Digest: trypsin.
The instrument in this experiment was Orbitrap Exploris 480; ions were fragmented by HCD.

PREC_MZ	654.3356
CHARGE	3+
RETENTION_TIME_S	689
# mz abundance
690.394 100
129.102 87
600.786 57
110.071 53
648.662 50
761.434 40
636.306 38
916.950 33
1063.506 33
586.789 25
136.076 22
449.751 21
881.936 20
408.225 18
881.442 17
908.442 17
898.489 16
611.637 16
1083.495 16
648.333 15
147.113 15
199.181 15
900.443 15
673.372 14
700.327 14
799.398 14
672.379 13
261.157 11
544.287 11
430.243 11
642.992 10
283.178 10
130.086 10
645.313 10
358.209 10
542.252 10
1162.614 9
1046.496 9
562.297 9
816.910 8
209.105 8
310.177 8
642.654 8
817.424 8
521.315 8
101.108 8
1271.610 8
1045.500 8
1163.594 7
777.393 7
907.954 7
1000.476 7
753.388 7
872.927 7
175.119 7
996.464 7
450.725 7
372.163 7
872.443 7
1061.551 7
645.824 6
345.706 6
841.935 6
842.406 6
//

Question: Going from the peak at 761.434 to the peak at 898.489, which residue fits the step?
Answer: Taking the difference yields 137.055, in agreement with histidine (H), residue mass 137.059.

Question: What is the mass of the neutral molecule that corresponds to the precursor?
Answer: Result 1959.985 Da; calc: (m/z − 1.00728) × 3.

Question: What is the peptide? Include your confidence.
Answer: {"KAEENQVTYHAPGKFNK": "99%"}

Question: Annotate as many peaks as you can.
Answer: 101.108: a1 | 110.071: Imm-H | 129.102: y1-H2O | 130.086: y1-NH3 | 136.076: Imm-Y | 147.113: y1 | 209.105: internal HA | 261.157: y2 | 283.178: internal PGK | 345.706: y6++ | 408.225: y3 | 430.243: internal PGKF | 449.751: y8++ | 450.725: b8++ | 544.287: internal PGKFN | 600.786: b10++ | 611.637: y16+++ | 636.306: b11++ | 648.333: precursor-H2O+++ | 648.662: precursor-NH3+++ | 673.372: y6-NH3 | 690.394: y6 | 700.327: b6 | 761.434: y7 | 777.393: b14++ | 799.398: b7 | 816.910: y14++ | 842.406: b15-NH3++ | 872.443: y15-H2O++ | 872.927: y15-NH3++ | 881.442: y15++ | 881.936: y15++ iso1 | 898.489: y8 | 900.443: b8 | 907.954: b16++ | 908.442: y16-NH3++ | 916.950: y16++ | 1045.500: b9-H2O | 1046.496: b9-NH3 | 1061.551: y9 | 1063.506: b9 | 1162.614: y10 | 1271.610: b11